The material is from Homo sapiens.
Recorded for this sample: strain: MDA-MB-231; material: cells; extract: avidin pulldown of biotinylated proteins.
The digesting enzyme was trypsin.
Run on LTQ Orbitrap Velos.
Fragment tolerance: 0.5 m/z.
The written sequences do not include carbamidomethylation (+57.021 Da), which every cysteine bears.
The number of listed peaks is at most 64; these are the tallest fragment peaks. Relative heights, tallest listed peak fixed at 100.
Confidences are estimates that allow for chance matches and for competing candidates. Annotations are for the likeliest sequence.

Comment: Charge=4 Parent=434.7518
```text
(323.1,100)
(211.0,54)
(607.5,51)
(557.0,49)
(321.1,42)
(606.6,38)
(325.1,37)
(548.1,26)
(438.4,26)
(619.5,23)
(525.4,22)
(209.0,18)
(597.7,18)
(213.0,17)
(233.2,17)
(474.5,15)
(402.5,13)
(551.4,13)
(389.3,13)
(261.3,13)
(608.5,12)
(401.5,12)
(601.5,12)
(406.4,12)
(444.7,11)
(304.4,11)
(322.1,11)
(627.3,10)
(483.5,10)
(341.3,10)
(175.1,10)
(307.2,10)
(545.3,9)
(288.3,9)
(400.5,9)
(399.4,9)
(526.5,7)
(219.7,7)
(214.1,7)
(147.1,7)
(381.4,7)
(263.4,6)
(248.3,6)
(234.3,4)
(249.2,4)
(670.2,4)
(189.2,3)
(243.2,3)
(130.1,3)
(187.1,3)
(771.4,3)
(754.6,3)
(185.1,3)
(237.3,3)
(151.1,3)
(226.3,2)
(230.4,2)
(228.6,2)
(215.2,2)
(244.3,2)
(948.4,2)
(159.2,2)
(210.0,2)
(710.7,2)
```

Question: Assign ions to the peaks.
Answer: 147.1 [y1] | 341.3 [y3] | 438.4 [y4] | 219.7 [y4^2+] | 525.4 [y5] | 263.4 [y5^2+] | 771.4 [y7] | 483.5 [b9^2+] | 557.0 [b10^2+] | 606.6 [b11^2+] | 130.1 [y1-17] | 323.1 [y3-18] | 548.1 [b10-18^2+] | 526.5 [y5 iso1]

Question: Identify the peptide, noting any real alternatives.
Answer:
* QVAVRPQSVFVSPPPK, very high, 99%

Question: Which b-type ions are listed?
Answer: b9, b10 and b11.

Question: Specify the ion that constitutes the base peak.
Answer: Assignment for m/z 323.1: y3-18, i.e. the last 3 residues (PPK), charge 1+ after loss of water.

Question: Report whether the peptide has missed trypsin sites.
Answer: The peptide contains none.